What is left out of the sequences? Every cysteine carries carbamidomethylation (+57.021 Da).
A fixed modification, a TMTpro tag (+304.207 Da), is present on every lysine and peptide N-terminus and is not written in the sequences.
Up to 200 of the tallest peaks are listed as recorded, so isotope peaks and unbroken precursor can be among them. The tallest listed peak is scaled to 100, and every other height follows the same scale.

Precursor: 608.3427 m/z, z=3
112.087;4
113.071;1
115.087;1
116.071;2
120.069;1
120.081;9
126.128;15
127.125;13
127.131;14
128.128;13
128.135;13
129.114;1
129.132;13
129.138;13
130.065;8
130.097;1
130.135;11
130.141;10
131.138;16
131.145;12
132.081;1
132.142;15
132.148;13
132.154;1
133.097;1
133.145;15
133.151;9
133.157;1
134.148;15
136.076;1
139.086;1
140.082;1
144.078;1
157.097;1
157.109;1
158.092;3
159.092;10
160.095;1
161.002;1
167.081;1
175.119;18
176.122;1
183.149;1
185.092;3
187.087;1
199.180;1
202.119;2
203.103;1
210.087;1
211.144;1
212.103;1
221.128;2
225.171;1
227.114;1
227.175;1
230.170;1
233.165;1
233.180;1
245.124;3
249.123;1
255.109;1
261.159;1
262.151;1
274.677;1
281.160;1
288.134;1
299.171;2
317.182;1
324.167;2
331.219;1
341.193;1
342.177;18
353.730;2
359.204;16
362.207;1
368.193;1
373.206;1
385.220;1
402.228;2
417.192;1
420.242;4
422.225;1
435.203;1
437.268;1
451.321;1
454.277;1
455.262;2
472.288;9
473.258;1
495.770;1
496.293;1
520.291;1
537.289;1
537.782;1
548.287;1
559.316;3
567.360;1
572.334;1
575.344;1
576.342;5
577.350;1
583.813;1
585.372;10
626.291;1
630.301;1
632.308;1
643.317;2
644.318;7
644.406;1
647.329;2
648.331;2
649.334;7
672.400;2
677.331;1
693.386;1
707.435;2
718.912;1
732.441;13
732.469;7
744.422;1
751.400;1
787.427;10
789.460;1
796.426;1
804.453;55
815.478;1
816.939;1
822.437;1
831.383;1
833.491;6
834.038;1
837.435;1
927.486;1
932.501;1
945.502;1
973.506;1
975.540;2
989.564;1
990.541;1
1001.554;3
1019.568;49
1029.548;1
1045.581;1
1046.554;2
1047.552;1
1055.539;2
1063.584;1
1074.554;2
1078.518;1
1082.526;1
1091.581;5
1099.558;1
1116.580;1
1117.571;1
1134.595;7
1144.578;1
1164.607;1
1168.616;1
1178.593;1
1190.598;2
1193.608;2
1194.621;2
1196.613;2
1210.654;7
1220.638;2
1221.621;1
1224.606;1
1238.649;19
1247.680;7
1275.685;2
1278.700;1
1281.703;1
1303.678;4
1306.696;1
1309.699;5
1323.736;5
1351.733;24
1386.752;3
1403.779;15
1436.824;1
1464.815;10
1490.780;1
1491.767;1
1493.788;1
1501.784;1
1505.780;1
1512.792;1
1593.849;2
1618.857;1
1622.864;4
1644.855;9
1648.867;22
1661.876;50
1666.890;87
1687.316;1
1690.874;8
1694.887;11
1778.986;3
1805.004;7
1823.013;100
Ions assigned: 1823.013 prec+; 804.453 b4+; 1019.568 y8+; 1351.733 b8+; 1238.649 b7+; 342.177 y3-NH3+; 175.119 y1+; 131.138 tag reporter; 359.204 y3+; 1403.779 y11+; 133.145 tag reporter; 132.142 tag reporter; 126.128 tag reporter; 134.148 tag reporter; 127.131 tag reporter; 128.128 tag reporter; 128.135 tag reporter; 127.125 tag reporter; 132.148 tag reporter; 732.441 y6+; 129.132 tag reporter; 129.138 tag reporter; 131.145 tag reporter; 130.135 tag reporter; 585.372 y5+; 1464.815 b9+; 130.141 tag reporter; 787.427 b4-NH3+; 159.092 imm(W); 472.288 y4+; 120.081 imm(F); 133.151 tag reporter; 1247.680 y10+; 1210.654 a7+; 1134.595 y9+; 833.491 y7+; 1091.581 b6+; 576.342 b2+; 1323.736 a8+; 112.087 imm(R-NH3); 420.242 b1+; 559.316 b2-NH3+; 245.124 y2-NH3+; 185.092 PS internal; 158.092 y1-NH3+; 1386.752 y11-NH3+; 1001.554 y8-H2O+; 672.400 b3-NH3+; 455.262 y4-NH3+; 1220.638 b7-H2O+; 1074.554 b6-NH3+; 221.128 TF-CO internal; 385.220 RLD internal; 157.097 PS-CO internal; 1063.584 a6+; 495.770 b5++; 417.192 WTF-H2O internal; 435.203 WTF internal; 262.151 y2+; 341.193 y3-H2O+; 233.165 FL-CO internal; 157.109 y1-H2O+; 537.289 b6-H2O++; 362.207 TFL internal; 261.159 FL internal; 973.506 b5-NH3+; 249.123 TF internal; 1117.571 y9-NH3+; 176.122 y1+ isotope; 815.478 y7-H2O+; 548.287 WTFL internal; 1221.621 b7-NH3+; 288.134 WT internal; 537.782 b6-NH3++; 211.144 LP internal; 183.149 LP-CO internal; 693.386 y11-H2O++; 1436.824 a9+; 227.175 LL internal; 567.360 y5-H2O+; 167.081 PS-H2O internal; 199.180 LL-CO internal; 1116.580 y9-H2O+; 577.350 b2+ isotope; 454.277 y4-H2O+; 990.541 b5+; 132.154 tag reporter; 133.157 tag reporter; 129.114 imm(R); 160.095 imm(W) isotope
Possible sequences:
  DRLDWTFLLPSR (confidence 0.99)
PTMs: only the fixed ones; Monoisotopic mass: 1822.0062 Da; Intensity explained: 68%; Protein: Neutral cholesterol ester hydrolase 1 (NCEH1, A0A9F2WJI0); Taxon: Python bivittatus

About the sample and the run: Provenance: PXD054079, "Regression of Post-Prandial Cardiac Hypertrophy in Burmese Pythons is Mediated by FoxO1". Taxon: Python bivittatus. Sample details: material: heart ventricle tissue; mixed: pooled feeding timepoints (TMT multiplex). enzyme=trypsin. The instrument used was Q Exactive HF-X. These are deconvoluted peaks, so an ion of higher charge, the precursor included, can appear at its 1+ m/z.